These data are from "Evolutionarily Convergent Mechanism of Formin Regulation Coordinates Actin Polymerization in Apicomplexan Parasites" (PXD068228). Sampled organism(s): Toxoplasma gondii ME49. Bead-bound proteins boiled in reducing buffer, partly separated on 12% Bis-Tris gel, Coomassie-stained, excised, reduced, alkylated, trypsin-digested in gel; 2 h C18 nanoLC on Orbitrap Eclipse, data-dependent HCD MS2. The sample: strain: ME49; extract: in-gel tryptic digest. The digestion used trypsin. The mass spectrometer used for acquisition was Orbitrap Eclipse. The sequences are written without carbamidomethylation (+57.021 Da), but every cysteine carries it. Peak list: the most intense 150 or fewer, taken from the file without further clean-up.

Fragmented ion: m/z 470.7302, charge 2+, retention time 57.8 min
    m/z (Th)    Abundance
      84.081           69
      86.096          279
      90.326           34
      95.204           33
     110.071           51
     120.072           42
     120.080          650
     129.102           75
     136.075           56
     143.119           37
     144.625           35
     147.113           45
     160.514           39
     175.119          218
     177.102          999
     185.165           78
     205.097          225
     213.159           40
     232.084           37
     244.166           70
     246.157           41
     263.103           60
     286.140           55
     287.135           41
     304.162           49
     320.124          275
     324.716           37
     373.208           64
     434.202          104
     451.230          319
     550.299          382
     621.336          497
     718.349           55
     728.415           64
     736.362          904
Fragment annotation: immonium F at 120.080, y1+ at 175.119, a2+ at 177.102, b2+ at 205.097, int(FD) at 263.103, int(DAV) at 286.140, y2-NH3+ at 287.135, y2+ at 304.162, b3+ at 320.124, y3-NH3+ at 434.202, y3+ at 451.230, y4+ at 550.299, y5+ at 621.336, y6-H2O+ at 718.349, y6+ at 736.362
Candidate sequences:
* GFDAVFER [99%]
Modified residues: none | Chemical formula: C43H61N11O13 | Matched intensity: 80% | Bonds covered: 6 of 7 | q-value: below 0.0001 | Source protein: Cell-cycle-control protein (Translation regulation), putative (TGME49_320430, A0A125YY09)